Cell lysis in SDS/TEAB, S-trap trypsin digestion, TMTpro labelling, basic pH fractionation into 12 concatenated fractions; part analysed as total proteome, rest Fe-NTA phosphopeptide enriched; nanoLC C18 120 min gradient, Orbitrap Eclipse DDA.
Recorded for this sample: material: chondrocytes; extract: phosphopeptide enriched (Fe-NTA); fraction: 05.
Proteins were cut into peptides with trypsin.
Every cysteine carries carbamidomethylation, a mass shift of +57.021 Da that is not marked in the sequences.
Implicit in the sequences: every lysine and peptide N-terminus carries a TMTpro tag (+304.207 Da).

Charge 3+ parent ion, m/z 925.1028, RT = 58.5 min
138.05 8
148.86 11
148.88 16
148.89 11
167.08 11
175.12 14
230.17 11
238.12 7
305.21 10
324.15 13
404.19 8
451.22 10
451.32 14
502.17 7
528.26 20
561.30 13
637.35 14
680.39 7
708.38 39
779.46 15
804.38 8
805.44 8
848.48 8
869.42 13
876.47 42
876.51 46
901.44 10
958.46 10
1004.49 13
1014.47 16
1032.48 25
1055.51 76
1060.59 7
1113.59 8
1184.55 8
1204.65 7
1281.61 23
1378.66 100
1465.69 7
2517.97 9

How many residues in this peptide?
Length: 26 residues.

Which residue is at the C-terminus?
The residue is arginine (R).

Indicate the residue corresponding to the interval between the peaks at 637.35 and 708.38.
Taking the difference yields 71.03, in agreement with alanine (A), residue mass 71.04.

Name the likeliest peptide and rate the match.
SSGTAPAPAS(ph)PSPPEPGPGGEAESVR - fairly high, 90%; SSGTAPAPASPS(ph)PPEPGPGGEAESVR - very low, 5%
The site of the modification is ambiguous.

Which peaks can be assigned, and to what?
mz,ion
175.12,y1
561.30,y5
804.38,y8
901.44,y9
451.22,y9^2+
958.46,y10
1055.51,y11
528.26,y11^2+
1184.55,y12
1281.61,y13
1378.66,y14
1465.69,y15
637.35,b4
708.38,b5
805.44,b6
876.47,b7
1113.59,b10-H3PO4
680.39,a5
848.48,a7
324.15,internal PPE
305.21,tag ion

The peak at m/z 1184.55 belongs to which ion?
m/z 1184.55: y12, the last 12 residues (EPGPGGEAESVR), charge 1+.

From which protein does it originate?
Spastin (Spast, Q9QYY8), residues 90 to 115.

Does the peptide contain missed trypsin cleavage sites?
No.

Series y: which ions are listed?
y1, y5, y8, y9, y10, y11, y12, y13, y14 and y15.